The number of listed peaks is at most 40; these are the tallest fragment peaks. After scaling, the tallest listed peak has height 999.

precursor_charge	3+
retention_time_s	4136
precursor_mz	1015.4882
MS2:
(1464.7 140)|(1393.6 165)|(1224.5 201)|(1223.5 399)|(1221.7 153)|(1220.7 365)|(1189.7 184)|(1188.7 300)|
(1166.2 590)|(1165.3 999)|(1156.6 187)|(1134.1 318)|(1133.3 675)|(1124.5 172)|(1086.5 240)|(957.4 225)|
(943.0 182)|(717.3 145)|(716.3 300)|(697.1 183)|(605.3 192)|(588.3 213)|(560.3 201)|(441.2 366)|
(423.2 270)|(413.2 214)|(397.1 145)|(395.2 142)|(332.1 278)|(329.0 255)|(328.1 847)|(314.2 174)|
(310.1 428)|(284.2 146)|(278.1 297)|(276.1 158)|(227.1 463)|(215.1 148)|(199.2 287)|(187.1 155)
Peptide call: PETLFQPSFIGM[+15.9949]ESAGIHETTYNSIMK, 0.85; else something unlisted, 0.15
Formula: C135H206N32O44S2
Monoisotopic mass: 3043.4307 Da
Mass error: +4.0 ppm
Cleavages seen: 12 of 26
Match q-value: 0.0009
Measured neutral mass: 3043.443 Da
Peptide ends: one end was not made by the enzyme
Stretches of unproven order: P1-E2, P7-I10, G11-S14, G16-I17, T20-I25, M26-K27
Annotated peaks:
y(21)(2+): 1165.3
b(3): 328.1
b(2): 227.1
b(3)-H2O: 310.1
y(10): 1223.5
b(4): 441.2
b(6): 716.3
y(2): 278.1
b(4)-H2O: 423.2
y(9): 1086.5
y(8): 957.4
a(4): 413.2
b(5): 588.3
a(5): 560.3
y(10)+i: 1224.5
y(17)(2+): 943.0
y(12): 1393.6
b(6)+i: 717.3
y(13): 1464.7

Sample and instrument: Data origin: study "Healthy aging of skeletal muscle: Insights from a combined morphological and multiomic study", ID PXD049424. Organism of origin: Homo sapiens. Sample conditions: material: skeletal muscle biopsy; clinical group: healthy (no neuromuscular disorder); extract: whole tissue protein lysate, tryptic digest. The proteins underwent trypsin digestion. Which instrument and fragmentation? Orbitrap Fusion Lumos and HCD. Expect fragment mass errors of up to 0.5 m/z.